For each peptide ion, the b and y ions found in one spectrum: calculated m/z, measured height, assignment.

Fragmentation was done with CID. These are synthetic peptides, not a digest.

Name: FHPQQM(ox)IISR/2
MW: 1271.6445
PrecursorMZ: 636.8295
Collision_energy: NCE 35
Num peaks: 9
262.151 1 y_2
285.135 48 b_2
375.235 1 y_3
446.239 1 y_7++
494.766 46 y_8++
563.295 6 y_9++
763.413 3 y_6
891.472 2 y_7
988.524 100 y_8

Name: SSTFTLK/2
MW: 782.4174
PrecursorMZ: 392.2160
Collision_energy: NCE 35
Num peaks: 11
147.113 16 y_1
175.071 32 b_2
260.197 3 y_2
276.119 1 b_3
305.184 5 y_5++
348.700 1 y_6++
361.245 5 y_3
508.313 17 y_4
609.361 100 y_5
637.319 2 b_6
696.393 5 y_6

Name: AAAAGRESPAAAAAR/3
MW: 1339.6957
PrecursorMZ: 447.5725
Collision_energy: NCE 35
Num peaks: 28
143.081 8 b_2
175.119 1 y_1
214.119 9 b_3
230.137 3 y_5++
246.156 4 y_2
285.156 9 b_4
314.182 26 y_7++
317.193 14 y_3
357.698 18 y_8++
388.230 24 y_4
406.206 17 b_9++
422.220 2 y_9++
441.725 38 b_10++
459.267 25 y_5
477.244 30 b_11++
498.278 2 b_6
500.270 2 y_10++
512.762 15 b_12++
528.781 44 y_11++
530.305 11 y_6
548.281 3 b_13++
564.299 31 y_12++
583.799 2 b_14++
599.818 100 y_13++
627.321 14 b_7
635.337 4 y_14++
714.353 16 b_8
882.443 2 b_10

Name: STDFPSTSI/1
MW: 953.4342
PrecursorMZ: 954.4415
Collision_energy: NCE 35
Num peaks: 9
320.182 1 y_3
451.182 3 b_4
504.266 100 y_5
548.235 4 b_5
635.267 6 b_6
651.335 19 y_6
736.315 24 b_7
766.362 4 y_7
823.347 31 b_8

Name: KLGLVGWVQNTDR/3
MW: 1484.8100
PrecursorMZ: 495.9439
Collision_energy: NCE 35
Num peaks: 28
175.119 3 y_1
242.186 2 b_2
253.122 3 y_4++
284.694 2 b_6++
290.146 5 y_2
317.151 32 y_5++
366.685 28 y_6++
377.734 28 b_7++
391.194 18 y_3
412.292 21 b_4
427.268 37 b_8++
459.725 7 y_7++
488.236 28 y_8++
491.298 2 b_9++
505.237 69 y_4
511.360 24 b_5
537.770 14 y_9++
548.319 12 b_10++
568.382 6 b_6
598.843 11 b_11++
622.823 13 y_11++
633.295 100 y_5
656.356 5 b_12++
679.365 4 y_12++
732.363 17 y_6
754.461 51 b_7
853.529 33 b_8
981.588 3 b_9

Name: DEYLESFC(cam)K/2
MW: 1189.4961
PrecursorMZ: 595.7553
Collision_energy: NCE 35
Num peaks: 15
245.077 42 b_2
307.143 12 y_2
408.140 58 b_3
454.212 19 y_3
473.721 28 y_7++
521.224 45 b_4
538.242 1 y_8++
541.244 72 y_4
650.267 38 b_5
670.286 100 y_5
737.299 13 b_6
783.371 79 y_6
884.367 6 b_7
946.434 94 y_7
1044.398 16 b_8

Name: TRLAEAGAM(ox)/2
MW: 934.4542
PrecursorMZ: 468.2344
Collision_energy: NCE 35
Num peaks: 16
166.053 51 y_1
237.090 14 y_2
258.156 11 b_2
294.112 33 y_3
365.149 43 y_4
371.240 8 b_3
385.711 7 b_8++
417.711 5 y_8++
442.277 27 b_4
494.192 15 y_5
565.229 5 y_6
571.320 49 b_5
642.357 55 b_6
678.313 18 y_7
699.378 19 b_7
770.416 100 b_8

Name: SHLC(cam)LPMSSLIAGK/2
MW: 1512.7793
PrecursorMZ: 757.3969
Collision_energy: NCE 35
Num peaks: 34
225.098 11 b_2
275.171 4 y_3
338.182 21 b_3
388.255 4 y_4
420.199 1 b_7++
452.252 1 y_9++
463.715 2 b_8++
498.213 20 b_4
501.340 3 y_5
507.231 1 b_9++
508.794 2 y_10++
563.773 3 b_10++
588.372 8 y_6
588.809 1 y_11++
611.297 48 b_5
620.315 2 b_11++
645.351 3 y_12++
655.833 4 b_12++
675.404 9 y_7
684.344 7 b_13++
708.350 4 b_6
713.881 17 y_13++
806.444 2 y_8
839.390 5 b_7
903.497 100 y_9
926.422 11 b_8
1013.454 3 b_9
1016.581 26 y_10
1126.538 6 b_10
1176.612 60 y_11
1239.622 15 b_11
1289.696 57 y_12
1310.660 10 b_12
1367.681 4 b_13

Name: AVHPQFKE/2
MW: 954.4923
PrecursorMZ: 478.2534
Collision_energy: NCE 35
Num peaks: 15
148.060 4 y_1
171.113 2 b_2
276.155 9 y_2
308.172 42 b_3
324.671 2 y_5++
393.201 100 y_6++
405.224 14 b_4
423.224 5 y_3
442.735 5 y_7++
533.283 7 b_5
551.282 2 y_4
648.335 75 y_5
680.352 26 b_6
785.394 10 y_6
808.446 14 b_7

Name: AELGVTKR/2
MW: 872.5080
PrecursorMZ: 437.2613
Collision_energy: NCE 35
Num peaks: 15
175.119 6 y_1
201.087 24 b_2
252.169 2 y_4++
280.679 7 y_5++
303.214 3 y_2
314.171 4 b_3
337.221 100 y_6++
371.193 4 b_4
401.743 10 y_7++
404.262 20 y_3
470.261 2 b_5
503.330 9 y_4
560.352 52 y_5
673.436 32 y_6
699.404 1 b_7

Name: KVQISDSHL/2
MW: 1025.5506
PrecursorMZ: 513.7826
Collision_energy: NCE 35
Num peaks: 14
228.171 7 b_2
269.161 6 y_2
356.193 58 y_3
400.201 1 y_7++
448.235 59 b_8++
469.313 9 b_4
471.220 5 y_4
556.345 3 b_5
558.252 25 y_5
671.336 100 y_6
758.404 19 b_7
799.394 28 y_7
895.463 6 b_8
898.463 37 y_8

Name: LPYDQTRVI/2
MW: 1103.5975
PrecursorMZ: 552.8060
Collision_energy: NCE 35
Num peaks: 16
211.144 3 b_2
231.170 2 y_2
374.207 3 b_3
387.271 4 y_3
437.725 5 b_7++
447.738 5 y_7++
487.259 26 b_8++
488.319 51 y_4
489.234 19 b_4
496.264 100 y_8++
616.378 11 y_5
617.293 5 b_5
731.405 12 y_6
874.442 4 b_7
894.468 18 y_7
991.521 4 y_8

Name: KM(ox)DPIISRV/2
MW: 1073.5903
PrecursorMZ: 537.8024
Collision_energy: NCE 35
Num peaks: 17
274.187 1 y_2
276.138 5 b_2
342.724 3 y_6++
357.696 1 b_6++
361.219 9 y_3
391.165 41 b_3
401.212 1 b_7++
474.303 17 y_4
479.263 36 b_8++
488.217 29 b_4
587.388 10 y_5
601.301 2 b_5
684.440 100 y_6
714.385 5 b_6
799.467 26 y_7
801.417 1 b_7
946.503 32 y_8

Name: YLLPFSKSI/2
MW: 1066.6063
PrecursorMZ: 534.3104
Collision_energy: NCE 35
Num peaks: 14
219.134 2 y_2
277.155 56 b_2
339.695 3 y_6++
347.229 1 y_3
390.239 34 b_3
396.237 17 y_7++
434.261 2 y_4
468.763 6 b_8++
581.329 2 y_5
678.382 100 y_6
721.392 1 b_6
791.466 35 y_7
849.487 4 b_7
936.519 6 b_8